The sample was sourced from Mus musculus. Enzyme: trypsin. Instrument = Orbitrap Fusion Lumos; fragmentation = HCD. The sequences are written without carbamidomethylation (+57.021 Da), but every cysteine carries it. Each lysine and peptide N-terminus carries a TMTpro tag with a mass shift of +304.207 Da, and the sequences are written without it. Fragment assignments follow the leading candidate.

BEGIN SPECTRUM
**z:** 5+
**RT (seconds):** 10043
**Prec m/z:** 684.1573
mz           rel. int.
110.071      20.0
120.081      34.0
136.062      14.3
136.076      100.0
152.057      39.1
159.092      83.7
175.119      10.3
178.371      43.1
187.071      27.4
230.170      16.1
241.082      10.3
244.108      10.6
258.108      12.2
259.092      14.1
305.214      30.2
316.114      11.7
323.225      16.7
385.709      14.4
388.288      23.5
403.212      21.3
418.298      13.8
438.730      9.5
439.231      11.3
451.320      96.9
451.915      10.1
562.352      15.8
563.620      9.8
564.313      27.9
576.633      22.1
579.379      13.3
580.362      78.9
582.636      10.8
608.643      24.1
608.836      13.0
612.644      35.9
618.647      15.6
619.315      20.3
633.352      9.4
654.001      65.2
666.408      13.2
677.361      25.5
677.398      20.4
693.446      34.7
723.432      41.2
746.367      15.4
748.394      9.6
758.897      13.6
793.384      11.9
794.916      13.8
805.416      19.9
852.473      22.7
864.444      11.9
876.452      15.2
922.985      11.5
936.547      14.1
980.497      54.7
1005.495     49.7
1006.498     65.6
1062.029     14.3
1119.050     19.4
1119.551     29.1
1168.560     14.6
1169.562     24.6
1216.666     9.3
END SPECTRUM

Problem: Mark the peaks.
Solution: 451.32 = y1 +K, 580.36 = y2 +E, 693.45 = y3 +L, 936.55 = y5 +GW, 633.35 = b3 +QEA, 385.71 = b4++ +H, 1216.67 = b8, 608.84 = b8++, 677.36 = b9++ +H, 451.92 = b9+++, 758.90 = b10++ +Y, 582.64 = b13+++ +AGT, 922.99 = b14++ +V, 980.50 = b15++ +D, 654.00 = b15+++, 1062.03 = b16++ +Y, 1119.05 = b17++ +N, 746.37 = b17+++, 562.35 = y2-H2O, 864.44 = b13-H2O++, 244.11 = internal-GW, 110.07 = Imm-H, 120.08 = Imm-F, 136.08 = Imm-Y, 159.09 = Imm-W, 305.21 = tag ion, 1119.55 = b17++ M+1

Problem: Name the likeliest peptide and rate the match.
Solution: QEAHFSLVHYAGTVDYNIMGWLEK (secure)

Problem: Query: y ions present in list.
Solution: y1, y2, y3 and y5.

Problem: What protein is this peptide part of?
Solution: Myosin-6 (Myh6, Q02566), residues 574 to 597.

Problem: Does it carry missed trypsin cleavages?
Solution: No, none.